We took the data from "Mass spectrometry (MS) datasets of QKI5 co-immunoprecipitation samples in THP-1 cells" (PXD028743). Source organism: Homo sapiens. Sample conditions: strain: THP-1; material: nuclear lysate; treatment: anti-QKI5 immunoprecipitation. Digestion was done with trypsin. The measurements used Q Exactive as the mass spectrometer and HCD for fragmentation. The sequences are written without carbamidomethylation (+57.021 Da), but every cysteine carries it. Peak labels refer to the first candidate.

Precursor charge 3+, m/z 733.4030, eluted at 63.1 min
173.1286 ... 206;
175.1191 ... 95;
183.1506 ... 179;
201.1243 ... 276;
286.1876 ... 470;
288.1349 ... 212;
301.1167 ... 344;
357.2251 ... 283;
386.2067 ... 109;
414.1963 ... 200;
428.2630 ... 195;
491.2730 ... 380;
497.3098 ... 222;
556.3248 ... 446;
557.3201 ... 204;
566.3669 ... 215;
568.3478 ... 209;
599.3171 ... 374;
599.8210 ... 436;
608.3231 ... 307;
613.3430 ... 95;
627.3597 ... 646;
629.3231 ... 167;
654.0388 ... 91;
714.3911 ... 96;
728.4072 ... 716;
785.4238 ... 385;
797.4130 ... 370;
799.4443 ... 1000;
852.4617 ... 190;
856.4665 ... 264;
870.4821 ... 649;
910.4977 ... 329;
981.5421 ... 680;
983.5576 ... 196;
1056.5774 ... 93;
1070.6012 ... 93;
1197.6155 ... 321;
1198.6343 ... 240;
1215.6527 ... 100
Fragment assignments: y2 at 286.1876 | y3 at 357.2251 | y4 at 428.2630 | y5 at 556.3248 | y6 at 627.3597 | y7 at 728.4072 | y8 at 799.4443 | y9 at 870.4821 | y10 at 983.5576 | y11 at 1070.6012 | b3 at 301.1167 | b4 at 414.1963 | b6 at 629.3231 | b8 at 797.4130 | b9 at 910.4977 | b10 at 981.5421 | b10++ at 491.2730 | b12 at 1215.6527 | b12++ at 608.3231 | y9-H2O at 852.4617 | b12-H2O at 1197.6155 | b12-H2O++ at 599.3171 | a4 at 386.2067 | internal SL-CO at 173.1286 | internal SL at 201.1243 | b12-H2O++ isotope at 599.8210
Proposed peptide: DANIKSPALAFSLAATAQAAPR[Methyl]
How sure: medium, 80%
Other candidates: something else (very low, 20%)
Precursor neutral mass: 2197.187 Da